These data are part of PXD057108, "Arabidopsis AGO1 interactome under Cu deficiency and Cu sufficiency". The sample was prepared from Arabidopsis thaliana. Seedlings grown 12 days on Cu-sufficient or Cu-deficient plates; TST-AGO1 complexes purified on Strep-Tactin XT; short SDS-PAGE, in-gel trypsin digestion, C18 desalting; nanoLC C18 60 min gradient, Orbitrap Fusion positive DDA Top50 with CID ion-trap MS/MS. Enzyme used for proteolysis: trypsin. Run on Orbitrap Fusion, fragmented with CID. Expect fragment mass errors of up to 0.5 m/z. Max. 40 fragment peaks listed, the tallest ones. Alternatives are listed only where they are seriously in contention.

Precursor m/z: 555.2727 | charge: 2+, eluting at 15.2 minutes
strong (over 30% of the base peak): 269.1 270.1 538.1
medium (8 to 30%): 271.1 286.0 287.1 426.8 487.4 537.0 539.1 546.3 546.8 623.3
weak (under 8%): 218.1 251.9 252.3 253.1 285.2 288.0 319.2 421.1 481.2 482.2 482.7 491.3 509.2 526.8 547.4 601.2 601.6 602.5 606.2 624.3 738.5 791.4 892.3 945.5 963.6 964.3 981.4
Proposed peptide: GAENHNPATAK
ID confidence: 99%
Runners-up: none in contention
Modifications: none; Formula: C45H72N16O17; Monoisotopic mass: 1108.5261 Da; Precursor mass error: +4.2 ppm; Matched intensity: 19%; Bond coverage: 6 of 10; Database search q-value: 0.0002; Protein: Protein RAE1 (RAE1, Q38942); Location: 314-324; Taxon: Arabidopsis thaliana
Peak annotations:
  218.1 y2
  319.2 y3
  426.8 y8^2+
  481.2 a5
  487.4 y5
  509.2 b5
  546.3 prec-H2O^2+
  601.2 y6
  606.2 b6-NH3
  623.3 b6
  624.3 b6 iso1
  738.5 y7
  791.4 b8
  892.3 b9
  945.5 b10-H2O